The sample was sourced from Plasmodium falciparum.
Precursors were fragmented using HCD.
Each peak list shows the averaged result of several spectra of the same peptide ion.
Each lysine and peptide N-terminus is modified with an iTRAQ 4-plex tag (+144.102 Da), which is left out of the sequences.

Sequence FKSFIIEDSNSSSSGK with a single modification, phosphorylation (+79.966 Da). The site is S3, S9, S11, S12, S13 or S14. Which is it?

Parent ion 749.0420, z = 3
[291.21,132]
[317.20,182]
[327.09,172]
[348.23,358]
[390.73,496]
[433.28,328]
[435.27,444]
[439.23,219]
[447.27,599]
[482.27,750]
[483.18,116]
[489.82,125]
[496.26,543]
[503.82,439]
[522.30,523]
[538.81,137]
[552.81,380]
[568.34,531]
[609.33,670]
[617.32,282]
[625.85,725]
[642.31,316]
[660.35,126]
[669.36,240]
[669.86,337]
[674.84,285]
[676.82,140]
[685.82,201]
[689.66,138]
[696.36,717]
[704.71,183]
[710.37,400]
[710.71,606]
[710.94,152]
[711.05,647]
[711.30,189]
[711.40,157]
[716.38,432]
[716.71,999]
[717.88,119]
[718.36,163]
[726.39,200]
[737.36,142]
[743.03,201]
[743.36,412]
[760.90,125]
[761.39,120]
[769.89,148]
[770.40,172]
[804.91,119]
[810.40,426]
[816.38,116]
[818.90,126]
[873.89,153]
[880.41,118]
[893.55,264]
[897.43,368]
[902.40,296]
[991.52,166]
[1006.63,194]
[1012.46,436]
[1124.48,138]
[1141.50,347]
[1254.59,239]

Judged by b5^2 at 496.26, b6^2 at 552.81 and y9 at 1012.46, the fit is to S3 and not to S9. Checked against b5^2 at 496.26, y6 at 696.36 and y9 at 1012.46: S3 fits, no fit for S11. The evidence from b5^2 at 496.26, y5 at 609.33 and y6 at 696.36 fits S3 and not S12. Position of the modification: S3. Written out: FKS(ph)FIIEDSNSSSSGK.

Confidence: 0.99
Fragment annotation: {"y1": 291.21, "b3-98^2": 317.20, "y2": 348.23, "b4-98^2": 390.73, "y3": 435.27, "b5-98^2": 447.27, "b5^2": 496.26, "b6-98^2": 503.82, "y4": 522.30, "b6^2": 552.81, "b7-98^2": 568.34, "y5": 609.33, "b7^2": 617.32, "b8-98^2": 625.85, "b9-98^2": 669.36, "b9-98^2 isotope": 669.86, "b8^2": 674.84, "y6": 696.36, "parent-98^3": 716.38, "parent-98^3 isotope": 716.71, "b9^2": 718.36, "b10-98^2": 726.39, "parent-18^3": 743.03, "parent-17^3": 743.36, "y7": 810.40, "b11^2": 818.90, "y8-17": 880.41, "b5-98": 893.55, "y8": 897.43, "b5": 991.52, "b6-98": 1006.63, "y9": 1012.46, "y10-17": 1124.48, "y10": 1141.50, "y11": 1254.59}